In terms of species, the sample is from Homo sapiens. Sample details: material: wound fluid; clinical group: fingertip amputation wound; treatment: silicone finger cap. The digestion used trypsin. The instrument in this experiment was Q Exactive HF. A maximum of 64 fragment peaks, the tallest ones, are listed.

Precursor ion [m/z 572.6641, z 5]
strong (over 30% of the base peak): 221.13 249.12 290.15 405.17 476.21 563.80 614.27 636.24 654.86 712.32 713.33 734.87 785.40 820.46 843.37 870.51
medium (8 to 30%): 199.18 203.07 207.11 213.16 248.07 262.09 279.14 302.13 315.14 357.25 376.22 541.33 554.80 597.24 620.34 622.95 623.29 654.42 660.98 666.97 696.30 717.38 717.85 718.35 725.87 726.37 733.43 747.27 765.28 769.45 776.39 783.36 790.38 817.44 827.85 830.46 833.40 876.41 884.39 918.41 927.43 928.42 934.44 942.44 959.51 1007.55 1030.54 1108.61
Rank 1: WQEGNVFSC(cam)SVMH(cam)EALHNHYTQK
Certainty: 0.20
Other contenders: WQEGNVFSC(cam)SVMHE(cam)ALHNHYTQK, probability 0.15
The fragments leave the site open.
Measured neutral mass: 2858.284 Da
Peaks accounted for under the best match:
mz,ion
315.14,b2
376.22,y3
597.24,b5-H2O
666.97,y16(3+)
696.30,b6-H2O
717.85,y11(2+)
718.35,y11(2+) 13C
783.36,y12(2+)
790.38,y6
843.37,b7-H2O
876.41,y14(2+)
927.43,y7